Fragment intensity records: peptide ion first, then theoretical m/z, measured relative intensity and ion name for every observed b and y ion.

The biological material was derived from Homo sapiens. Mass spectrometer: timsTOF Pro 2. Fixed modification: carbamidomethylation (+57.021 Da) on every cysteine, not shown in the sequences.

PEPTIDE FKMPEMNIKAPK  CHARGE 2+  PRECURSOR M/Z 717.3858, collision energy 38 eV
(244.166 19) [y2+] | (276.171 23) [b2+] | (315.203 48) [y3+] | (407.211 100) [b3+] | (443.298 28) [y4+]
(556.382 34) [y5+] | (633.307 16) [b5+] | (670.425 16) [y6+] | (764.347 34) [b6+] | (801.465 16) [y7+]
(878.390 14) [b7+] | (930.508 6) [y8+] | (1027.560 87) [y9+] | (1119.569 2) [b9+] | (1158.601 64) [y10+]
(1190.606 13) [b10+]

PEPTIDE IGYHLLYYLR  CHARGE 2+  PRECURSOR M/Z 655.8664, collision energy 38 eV
(288.203 78) [y2+] | (451.266 39) [y3+] | (471.235 99) [b4+] | (584.319 62) [b5+] | (614.330 99) [y4+]
(697.403 64) [b6+] | (727.414 73) [y5+] | (840.498 41) [y6+] | (977.557 100) [y7+] | (1023.530 50) [b8+]
(1197.641 43) [y9+]

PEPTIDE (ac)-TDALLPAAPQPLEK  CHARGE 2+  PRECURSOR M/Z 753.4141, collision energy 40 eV
(259.092 38) [b2+] | (330.130 38) [b3+] | (389.239 100) [y3+] | (443.214 45) [b4+] | (556.298 59) [b5+]
(653.350 18) [b6+] | (711.404 42) [y6+] | (724.388 34) [b7+] | (782.441 37) [y7+] | (950.531 56) [y9+]
(1063.615 68) [y10+] | (1176.699 48) [y11+]

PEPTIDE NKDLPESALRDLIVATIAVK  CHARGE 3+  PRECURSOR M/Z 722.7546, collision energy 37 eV
(358.172 39) [b3+] | (471.256 62) [b4+] | (531.350 11) [y5+] | (602.387 41) [y6+] | (697.352 4) [b6+]
(701.456 22) [y7+] | (733.404 37) [b13++] | (735.456 38) [y14++] | (782.938 44) [b14++] | (848.504 41) [y16++]
(855.421 24) [b8+] | (868.981 44) [b16++] | (905.046 75) [y17++] | (925.523 26) [b17++] | (961.041 39) [b18++]
(962.559 100) [y18++] | (1010.576 52) [b19++] | (1124.606 12) [b10+]

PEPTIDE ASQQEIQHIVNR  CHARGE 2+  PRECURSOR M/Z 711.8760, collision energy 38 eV
(289.162 50) [y2+] | (388.230 59) [y3+] | (415.194 66) [b4+] | (501.314 48) [y4+] | (544.236 32) [b5+]
(638.373 43) [y5+] | (657.320 46) [b6+] | (766.432 52) [y6+] | (785.379 31) [b7+] | (879.516 54) [y7+]
(922.438 100) [b8+] | (1008.559 60) [y8+] | (1035.522 81) [b9+] | (1136.617 40) [y9+] | (1264.676 33) [y10+]
(1351.708 7) [y11+]

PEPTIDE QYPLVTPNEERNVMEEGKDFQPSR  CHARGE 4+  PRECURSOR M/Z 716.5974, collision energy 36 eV
(292.129 55) [b2+] | (359.204 29) [y3+] | (389.182 44) [b3+] | (467.741 56) [y8++] | (487.262 36) [y4+]
(596.783 6) [y10++] | (634.331 48) [y5+] | (662.304 43) [y11++] | (721.357 44) [b12++] | (749.358 52) [y6+]
(911.431 54) [y15++] | (934.474 27) [y8+] | (975.952 56) [y16++] | (1032.974 74) [y17++] | (1063.517 44) [y9+]
(1081.500 100) [y18++] | (1132.024 74) [y19++] | (1181.558 43) [y20++] | (1192.559 47) [y10+] | (1238.100 40) [y21++]
(1253.089 6) [b21++] | (1323.600 33) [y11+] | (1345.132 6) [b23++]

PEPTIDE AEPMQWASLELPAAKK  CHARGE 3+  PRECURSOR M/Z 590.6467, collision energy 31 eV
(275.208 42) [y2+] | (346.245 63) [y3+] | (514.335 43) [y5+] | (607.351 65) [y11++] | (627.419 38) [y6+]
(671.380 100) [y12++] | (756.461 50) [y7+] | (785.427 44) [y14++] | (869.545 26) [y8+] | (956.578 54) [y9+]
(1213.694 38) [y11+]

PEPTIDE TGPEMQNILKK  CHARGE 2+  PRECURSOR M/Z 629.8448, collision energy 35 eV
(385.172 100) [b4+] | (388.292 73) [y3+] | (615.419 34) [y5+] | (743.477 63) [y6+] | (874.518 82) [y7+]
(1100.613 57) [y9+]

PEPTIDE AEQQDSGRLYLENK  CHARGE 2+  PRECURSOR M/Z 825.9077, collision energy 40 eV
(390.198 49) [y3+] | (572.231 100) [b5+] | (1148.533 56) [b10+] | (1261.617 44) [b11+] | (1390.660 38) [b12+]

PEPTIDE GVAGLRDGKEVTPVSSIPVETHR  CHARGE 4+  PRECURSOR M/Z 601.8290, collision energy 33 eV
(312.178 22) [y2+] | (369.698 100) [y6++] | (413.226 34) [y3+] | (469.756 26) [y8++] | (542.268 32) [y4+]
(554.341 23) [b6+] | (592.325 39) [b12++] | (611.333 29) [y11++] | (640.852 29) [b13++] | (641.337 32) [y5+]
(669.368 27) [b7+] | (690.386 31) [b14++] | (711.391 31) [y13++] | (726.389 15) [b8+] | (733.902 21) [b15++]
(738.389 94) [y6+] | (777.418 8) [b16++] | (833.960 21) [b17++] | (851.473 22) [y7+] | (854.484 31) [b9+]
(938.505 22) [y8+] | (983.527 21) [b10+] | (1025.537 18) [y9+] | (1082.595 14) [b11+] | (1183.643 16) [b12+]
(1221.659 25) [y11+] | (1322.706 7) [y12+]

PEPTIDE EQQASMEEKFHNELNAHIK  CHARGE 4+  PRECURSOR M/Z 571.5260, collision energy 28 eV
(469.756 62) [y8++] | (582.336 73) [y5+] | (611.820 79) [y10++] | (675.867 100) [y11++] | (695.420 51) [y6+]
(740.389 42) [y12++] | (804.319 65) [b7+] | (804.910 68) [y13++] | (824.462 56) [y7+] | (913.946 48) [y15++]
(938.505 16) [y8+] | (1075.564 32) [y9+]